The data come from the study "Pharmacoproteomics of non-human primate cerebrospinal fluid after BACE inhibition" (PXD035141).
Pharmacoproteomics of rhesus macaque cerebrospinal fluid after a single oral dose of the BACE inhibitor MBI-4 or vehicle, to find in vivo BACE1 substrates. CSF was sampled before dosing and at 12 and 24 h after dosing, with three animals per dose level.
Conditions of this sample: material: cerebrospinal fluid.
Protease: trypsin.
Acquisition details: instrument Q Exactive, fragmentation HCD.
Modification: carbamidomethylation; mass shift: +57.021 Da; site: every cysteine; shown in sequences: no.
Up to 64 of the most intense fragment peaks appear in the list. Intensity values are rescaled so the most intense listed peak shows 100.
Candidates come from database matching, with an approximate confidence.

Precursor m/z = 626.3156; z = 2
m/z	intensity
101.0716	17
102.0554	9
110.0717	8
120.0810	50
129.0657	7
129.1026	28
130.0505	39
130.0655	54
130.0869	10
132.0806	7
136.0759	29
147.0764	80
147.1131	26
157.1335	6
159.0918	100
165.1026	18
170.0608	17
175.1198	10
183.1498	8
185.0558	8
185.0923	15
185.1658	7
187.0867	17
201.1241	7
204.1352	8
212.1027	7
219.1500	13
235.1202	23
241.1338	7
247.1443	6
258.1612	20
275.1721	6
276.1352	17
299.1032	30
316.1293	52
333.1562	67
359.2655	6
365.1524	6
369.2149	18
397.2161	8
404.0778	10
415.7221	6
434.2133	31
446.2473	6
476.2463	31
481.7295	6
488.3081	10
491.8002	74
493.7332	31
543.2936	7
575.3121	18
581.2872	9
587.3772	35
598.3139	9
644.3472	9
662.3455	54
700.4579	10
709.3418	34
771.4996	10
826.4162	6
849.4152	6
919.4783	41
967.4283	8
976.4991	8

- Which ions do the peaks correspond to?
  101.0716 immonium Q; 110.0717 immonium H; 120.0810 immonium F; 129.0657 y1-H2O; 130.0505 y1-NH3; 147.0764 y1; 159.0918 immonium W; 276.1352 b2; 316.1293 y2-NH3; 333.1562 y2; 434.2133 QPHA internal; 543.2936 y4; 581.2872 b5; 709.3418 b6; 919.4783 b8; 976.4991 y8

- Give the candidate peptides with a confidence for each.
  FQPHAQPIWQ - very strong, 99%

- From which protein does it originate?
  Papilin (PAPLN, F6WT57), residues 1262 to 1271; it is shared, with other genes numbering 1.